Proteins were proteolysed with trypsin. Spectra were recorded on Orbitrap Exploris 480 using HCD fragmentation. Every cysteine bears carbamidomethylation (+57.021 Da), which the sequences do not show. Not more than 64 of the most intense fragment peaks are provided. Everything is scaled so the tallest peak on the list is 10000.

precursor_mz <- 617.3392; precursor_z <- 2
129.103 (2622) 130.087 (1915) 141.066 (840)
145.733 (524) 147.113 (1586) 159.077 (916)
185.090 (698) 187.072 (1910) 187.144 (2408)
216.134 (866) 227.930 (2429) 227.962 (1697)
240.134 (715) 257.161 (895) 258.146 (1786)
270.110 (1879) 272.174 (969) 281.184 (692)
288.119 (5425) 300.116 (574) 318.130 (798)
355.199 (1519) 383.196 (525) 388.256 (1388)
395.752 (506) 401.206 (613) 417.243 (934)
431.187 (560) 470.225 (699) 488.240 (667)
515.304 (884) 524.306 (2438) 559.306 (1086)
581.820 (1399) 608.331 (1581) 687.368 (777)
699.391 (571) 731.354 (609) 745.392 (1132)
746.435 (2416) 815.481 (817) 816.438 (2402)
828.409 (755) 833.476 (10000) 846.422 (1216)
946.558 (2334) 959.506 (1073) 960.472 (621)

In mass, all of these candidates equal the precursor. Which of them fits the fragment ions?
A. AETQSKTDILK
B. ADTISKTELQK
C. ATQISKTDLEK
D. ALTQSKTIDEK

ADTISKTELQK, listed as B. Compare the matched b and y ions: 2 for A, 14 for B, 2 for C and 2 for D.

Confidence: 99%
Peak labels: 129.103 [y1-H2O], 130.087 [y1-NH3], 147.113 [y1], 159.077 [a2], 187.072 [b2], 216.134 [internal-SK], 257.161 [y2-H2O], 258.146 [y2-NH3], 270.110 [b3-H2O], 288.119 [b3], 383.196 [b4-H2O], 388.256 [y3], 401.206 [b4], 417.243 [y7++], 470.225 [b5-H2O], 488.240 [b5], 515.304 [y9-H2O++], 524.306 [y9++], 581.820 [y10++], 608.331 [parent-H2O++], 746.435 [y6], 828.409 [b8-H2O], 833.476 [y7], 846.422 [b8], 946.558 [y8], 959.506 [b9]